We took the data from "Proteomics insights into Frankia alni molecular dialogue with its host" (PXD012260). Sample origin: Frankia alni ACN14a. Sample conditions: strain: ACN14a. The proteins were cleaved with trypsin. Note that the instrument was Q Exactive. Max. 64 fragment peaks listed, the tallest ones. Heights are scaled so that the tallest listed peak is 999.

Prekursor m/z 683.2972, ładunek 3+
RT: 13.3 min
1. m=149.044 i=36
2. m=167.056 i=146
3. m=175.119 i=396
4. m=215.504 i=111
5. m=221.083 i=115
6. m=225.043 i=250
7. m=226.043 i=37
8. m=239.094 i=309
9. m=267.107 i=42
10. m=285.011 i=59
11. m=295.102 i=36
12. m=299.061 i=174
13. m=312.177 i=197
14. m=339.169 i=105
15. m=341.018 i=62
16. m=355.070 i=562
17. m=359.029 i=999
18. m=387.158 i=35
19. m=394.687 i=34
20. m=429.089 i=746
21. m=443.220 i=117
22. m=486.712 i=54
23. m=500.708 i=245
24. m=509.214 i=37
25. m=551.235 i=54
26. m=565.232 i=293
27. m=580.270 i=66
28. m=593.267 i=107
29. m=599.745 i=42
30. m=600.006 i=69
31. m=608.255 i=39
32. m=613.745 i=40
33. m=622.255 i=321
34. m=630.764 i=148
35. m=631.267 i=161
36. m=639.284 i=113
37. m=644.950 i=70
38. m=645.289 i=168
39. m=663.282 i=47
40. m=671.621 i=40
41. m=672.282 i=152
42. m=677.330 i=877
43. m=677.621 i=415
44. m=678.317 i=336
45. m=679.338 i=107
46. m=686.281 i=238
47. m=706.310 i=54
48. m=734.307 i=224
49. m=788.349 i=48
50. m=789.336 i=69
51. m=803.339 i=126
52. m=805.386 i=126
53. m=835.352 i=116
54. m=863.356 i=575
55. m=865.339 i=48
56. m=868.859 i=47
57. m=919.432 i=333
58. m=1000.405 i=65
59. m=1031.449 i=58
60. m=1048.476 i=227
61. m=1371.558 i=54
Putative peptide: DRDAFEEHENQPHMHR
Match probability: 99%
Molecular formula: C84H122N30O29S
Theoretical neutral mass: 2046.8715 Da
Mass error: -0.8 ppm
Intensity explained: 50%
Bonds covered: 11 of 15
Taxon: Frankia alni
Observed mass: 2046.870 Da
Residues the ladder does not order: D1-D3, A4-E6
Assignments: y1 = 175.119; y2 = 312.177; y3 = 443.220; y4 = 580.270; y5 = 677.330; y5 2+ = 339.169; y6 = 805.386; y7 = 919.432; y8 = 1048.476; y9 2+ = 593.267; b3 = 387.158; b6 = 734.307; b7 = 863.356; b8 = 1000.405; b8 2+ = 500.708; b9 2+ = 565.232; b10 2+ = 622.255; b11 = 1371.558; b11 2+ = 686.281; b13 2+ = 803.339; b14 2+ = 868.859; y6-NH3 = 788.349; y6-NH3 2+ = 394.687; y8-NH3 = 1031.449; b10-NH3 2+ = 613.745; prec-NH3 3+ = 677.621; internal EH = 267.107; internal HENQ = 509.214